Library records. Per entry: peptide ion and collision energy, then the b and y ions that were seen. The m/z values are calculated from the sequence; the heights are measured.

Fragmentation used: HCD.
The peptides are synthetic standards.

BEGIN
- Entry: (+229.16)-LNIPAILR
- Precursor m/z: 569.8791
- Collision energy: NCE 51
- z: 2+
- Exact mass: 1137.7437
175.12 Th, 61 (y1)
288.20 Th, 7 (y2)
343.25 Th, 36 (b1)
401.29 Th, 3 (y3)
457.30 Th, 100 (b2)
472.32 Th, 3 (y4)
569.38 Th, 18 (y5)
570.38 Th, 65 (b3)
667.43 Th, 8 (b4)
682.46 Th, 3 (y6)
738.47 Th, 14 (b5)
796.50 Th, 3 (y7)
END

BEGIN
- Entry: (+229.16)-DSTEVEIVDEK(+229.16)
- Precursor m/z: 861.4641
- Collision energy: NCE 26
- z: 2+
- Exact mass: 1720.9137
345.20 Th, 29 (b1)
376.28 Th, 29 (y1)
432.23 Th, 9 (b2)
505.32 Th, 100 (y2)
533.28 Th, 10 (b3)
620.35 Th, 26 (y3)
662.32 Th, 30 (b4)
719.41 Th, 23 (y4)
761.39 Th, 26 (b5)
832.50 Th, 22 (y5)
890.43 Th, 36 (b6)
961.54 Th, 25 (y6)
1003.51 Th, 25 (b7)
1060.61 Th, 18 (y7)
1102.58 Th, 20 (b8)
1189.65 Th, 8 (y8)
1217.61 Th, 66 (b9)
1290.70 Th, 7 (y9)
1346.65 Th, 13 (b10)
1377.73 Th, 15 (y10)
END

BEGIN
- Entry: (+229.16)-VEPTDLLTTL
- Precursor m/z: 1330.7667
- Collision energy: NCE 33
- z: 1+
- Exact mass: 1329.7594
329.24 Th, 25 (b1)
458.28 Th, 68 (b2)
555.33 Th, 4 (b3)
656.38 Th, 8 (b4)
771.41 Th, 100 (b5)
873.49 Th, 4 (y8)
884.49 Th, 43 (b6)
997.58 Th, 37 (b7)
1098.62 Th, 14 (b8)
1199.67 Th, 6 (b9)
END

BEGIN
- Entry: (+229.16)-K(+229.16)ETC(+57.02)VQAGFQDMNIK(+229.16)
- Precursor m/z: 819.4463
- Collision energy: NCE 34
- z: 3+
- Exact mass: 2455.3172
294.22 Th, 2 (b1(2+))
358.74 Th, 8 (b2(2+))
376.28 Th, 58 (y1)
409.26 Th, 5 (b3(2+))
489.28 Th, 38 (b4(2+))
489.36 Th, 25 (y2)
538.81 Th, 35 (b5(2+))
587.43 Th, 5 (b1)
602.84 Th, 100 (b6(2+))
603.40 Th, 13 (y3)
638.36 Th, 40 (b7(2+))
666.87 Th, 59 (b8(2+))
716.47 Th, 2 (b2)
734.44 Th, 33 (y4)
740.40 Th, 17 (y11(2+))
804.43 Th, 13 (b10(2+))
817.52 Th, 5 (b3)
820.41 Th, 3 (y12(2+))
849.47 Th, 28 (y5)
861.95 Th, 30 (b11(2+))
927.47 Th, 4 (b12(2+))
977.55 Th, 20 (b4)
984.49 Th, 7 (b13(2+))
1041.03 Th, 3 (b14(2+))
1076.62 Th, 8 (b5)
1124.60 Th, 6 (y7)
1181.62 Th, 16 (y8)
1204.68 Th, 10 (b6)
1252.66 Th, 11 (y9)
1275.71 Th, 3 (b7)
1332.73 Th, 3 (b8)
1380.71 Th, 3 (y10)
END

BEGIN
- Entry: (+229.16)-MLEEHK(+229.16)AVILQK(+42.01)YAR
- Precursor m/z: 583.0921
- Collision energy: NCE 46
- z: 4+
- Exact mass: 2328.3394
175.12 Th, 35 (y1)
246.16 Th, 10 (y2)
361.21 Th, 37 (b1)
409.22 Th, 22 (y3)
409.57 Th, 67 (b6(3+))
433.25 Th, 27 (b7(3+))
435.22 Th, 67 (b5(2+))
466.27 Th, 2 (b8(3+))
474.29 Th, 32 (b2)
576.34 Th, 4 (y12(3+))
579.32 Th, 22 (y4)
603.34 Th, 69 (b3)
613.85 Th, 18 (b6(2+))
649.37 Th, 14 (b7(2+))
698.90 Th, 8 (b8(2+))
707.38 Th, 24 (y5)
730.96 Th, 2 (y10(2+))
732.38 Th, 100 (b4)
755.45 Th, 2 (b9(2+))
820.47 Th, 22 (y6)
869.44 Th, 3 (b5)
933.55 Th, 12 (y7)
1032.62 Th, 2 (y8)
1103.66 Th, 5 (y9)
END

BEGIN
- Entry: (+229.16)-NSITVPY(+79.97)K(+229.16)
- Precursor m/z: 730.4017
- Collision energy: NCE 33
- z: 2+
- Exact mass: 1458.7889
344.21 Th, 17 (b1)
376.28 Th, 14 (y1)
431.25 Th, 23 (b2)
544.33 Th, 30 (b3)
619.31 Th, 4 (y2)
645.38 Th, 40 (b4)
716.36 Th, 100 (y3)
744.45 Th, 50 (b5)
815.43 Th, 21 (y4)
916.47 Th, 20 (y5)
1029.56 Th, 7 (y6)
1084.53 Th, 2 (b7)
1116.59 Th, 6 (y7)
END

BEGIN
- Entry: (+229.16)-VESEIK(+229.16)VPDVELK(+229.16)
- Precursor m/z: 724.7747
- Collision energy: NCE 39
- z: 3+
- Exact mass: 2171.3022
329.24 Th, 23 (b1)
376.28 Th, 36 (y1)
458.28 Th, 22 (b2)
465.28 Th, 4 (y6(2+))
489.36 Th, 30 (y2)
545.31 Th, 6 (b3)
572.85 Th, 100 (b6(2+))
618.40 Th, 17 (y3)
622.39 Th, 56 (b7(2+))
670.91 Th, 2 (b8(2+))
674.36 Th, 28 (b4)
693.44 Th, 9 (y8(2+))
717.47 Th, 51 (y4)
728.43 Th, 74 (b9(2+))
749.98 Th, 9 (y9(2+))
777.96 Th, 6 (b10(2+))
787.44 Th, 17 (b5)
814.51 Th, 4 (y10(2+))
832.50 Th, 5 (y5)
842.48 Th, 15 (b11(2+))
858.02 Th, 8 (y11(2+))
899.02 Th, 5 (b12(2+))
922.54 Th, 10 (y12(2+))
929.55 Th, 79 (y6)
1028.62 Th, 8 (y7)
1144.70 Th, 6 (b6)
1243.77 Th, 3 (b7)
END

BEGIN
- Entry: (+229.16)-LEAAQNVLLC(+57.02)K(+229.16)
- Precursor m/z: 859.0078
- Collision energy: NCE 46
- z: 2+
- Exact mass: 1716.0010
343.25 Th, 54 (b1)
376.28 Th, 24 (y1)
472.30 Th, 100 (b2)
536.31 Th, 31 (y2)
543.33 Th, 65 (b3)
614.37 Th, 45 (b4)
649.39 Th, 17 (y3)
742.43 Th, 38 (b5)
762.47 Th, 10 (y4)
856.47 Th, 48 (b6)
861.54 Th, 2 (y5)
955.54 Th, 12 (b7)
975.59 Th, 2 (y6)
1068.63 Th, 3 (b8)
END

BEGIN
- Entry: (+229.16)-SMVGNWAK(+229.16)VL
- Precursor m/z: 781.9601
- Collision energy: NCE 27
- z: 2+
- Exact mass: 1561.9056
317.20 Th, 11 (b1)
448.24 Th, 15 (b2)
547.31 Th, 21 (b3)
588.43 Th, 9 (y3)
604.33 Th, 5 (b4)
659.47 Th, 10 (y4)
666.88 Th, 61 (b8(2+))
716.41 Th, 100 (b9(2+))
718.38 Th, 7 (b5)
845.54 Th, 7 (y5)
904.45 Th, 7 (b6)
959.59 Th, 4 (y6)
975.49 Th, 5 (b7)
1016.61 Th, 18 (y7)
1115.68 Th, 8 (y8)
1246.72 Th, 5 (y9)
END